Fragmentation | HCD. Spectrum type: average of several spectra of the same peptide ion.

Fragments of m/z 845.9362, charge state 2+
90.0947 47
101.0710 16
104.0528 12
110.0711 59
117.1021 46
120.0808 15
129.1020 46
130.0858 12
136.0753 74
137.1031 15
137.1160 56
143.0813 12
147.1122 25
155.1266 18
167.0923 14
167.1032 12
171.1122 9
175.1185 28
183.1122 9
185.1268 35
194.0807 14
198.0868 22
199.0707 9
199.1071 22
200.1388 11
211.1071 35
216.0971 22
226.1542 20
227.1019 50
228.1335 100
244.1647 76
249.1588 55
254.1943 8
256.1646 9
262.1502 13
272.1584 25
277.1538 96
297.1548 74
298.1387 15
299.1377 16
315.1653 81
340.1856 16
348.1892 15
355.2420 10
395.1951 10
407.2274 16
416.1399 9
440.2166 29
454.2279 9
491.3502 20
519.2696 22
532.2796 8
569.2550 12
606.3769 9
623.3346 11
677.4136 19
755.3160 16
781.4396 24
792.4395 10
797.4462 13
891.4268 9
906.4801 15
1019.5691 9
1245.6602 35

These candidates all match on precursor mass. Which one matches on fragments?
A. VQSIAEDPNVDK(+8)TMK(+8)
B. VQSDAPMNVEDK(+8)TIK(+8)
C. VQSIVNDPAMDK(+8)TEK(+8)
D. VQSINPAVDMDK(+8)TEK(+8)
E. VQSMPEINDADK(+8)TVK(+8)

Select E (VQSMPEINDADK(+8)TVK(+8)).

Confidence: 99%
Fragment ions: 228.1335 is b2; 315.1653 is b3; 297.1548 is b3-H2O; 137.1160 is y1-H2O; 1245.6602 is y11; 211.1071 is b2-NH3; 491.3502 is y4; 677.4136 is y6; 155.1266 is y1; 101.0710 is immonium Q; 340.1856 is internal PEI; 298.1387 is b3-NH3; 906.4801 is y8; 569.2550 is internal PEIND; 104.0528 is immonium M; 200.1388 is a2; 623.3346 is y11^2; 355.2420 is y3; 792.4395 is y7; 1019.5691 is y9; 454.2279 is internal PEIN; 416.1399 is internal NDAD; 606.3769 is y5; 254.1943 is y2